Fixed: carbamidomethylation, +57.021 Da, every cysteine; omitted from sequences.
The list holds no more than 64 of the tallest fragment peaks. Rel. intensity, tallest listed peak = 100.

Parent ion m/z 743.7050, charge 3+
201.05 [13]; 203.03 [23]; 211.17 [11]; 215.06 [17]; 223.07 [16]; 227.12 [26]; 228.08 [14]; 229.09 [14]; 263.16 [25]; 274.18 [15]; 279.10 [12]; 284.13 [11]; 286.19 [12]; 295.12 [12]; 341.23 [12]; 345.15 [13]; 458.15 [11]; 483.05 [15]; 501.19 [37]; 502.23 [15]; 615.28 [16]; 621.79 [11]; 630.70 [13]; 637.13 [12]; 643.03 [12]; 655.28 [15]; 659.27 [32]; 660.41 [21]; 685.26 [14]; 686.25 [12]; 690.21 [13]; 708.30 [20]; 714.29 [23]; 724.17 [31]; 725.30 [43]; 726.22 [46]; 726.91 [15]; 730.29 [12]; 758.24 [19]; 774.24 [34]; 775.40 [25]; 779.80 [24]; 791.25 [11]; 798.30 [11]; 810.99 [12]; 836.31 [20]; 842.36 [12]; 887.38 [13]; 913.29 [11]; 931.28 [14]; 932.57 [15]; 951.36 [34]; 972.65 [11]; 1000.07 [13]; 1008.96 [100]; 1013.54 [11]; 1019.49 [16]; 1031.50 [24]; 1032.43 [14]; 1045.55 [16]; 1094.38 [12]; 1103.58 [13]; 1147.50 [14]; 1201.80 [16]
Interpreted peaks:
501.19,y4
659.27,y6 +GT
774.24,y7 +D
887.38,y8 +L
1031.50,y10 +GS
630.70,y12++ +EV
274.18,b3 +SEG
345.15,b4 +A
458.15,b5 +L
685.26,b7 +QV
798.30,b8 +L
913.29,b9 or b19++
502.23,y4 isotope
1032.43,y10 isotope
Potential peptides:
1) SEGALQVLDGEVGSLDGTPQTR, probability 0.99
PTMs: none
Precursor mass error: +0.5 ppm
Bond coverage: 11 of 21
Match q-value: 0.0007
From protein: KN motif and ankyrin repeat domain-containing protein 3 (KANK3, Q6NY19)
Position in protein: 280-301
Neutral mass: 2228.093 Da
Residues whose order the peaks leave open: S1-G3, Q6-V7, D9-G10, E11-V12, G13-S14, G17-T18, P19-R22

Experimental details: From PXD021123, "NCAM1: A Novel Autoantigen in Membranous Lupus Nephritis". Sample species: Homo sapiens. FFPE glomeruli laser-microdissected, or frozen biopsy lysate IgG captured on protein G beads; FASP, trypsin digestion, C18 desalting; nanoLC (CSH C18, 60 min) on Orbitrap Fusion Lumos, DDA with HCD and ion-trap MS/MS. Digestion was done with trypsin. Measured on Orbitrap Fusion Lumos (HCD). Expect fragment mass errors of up to 0.5 m/z.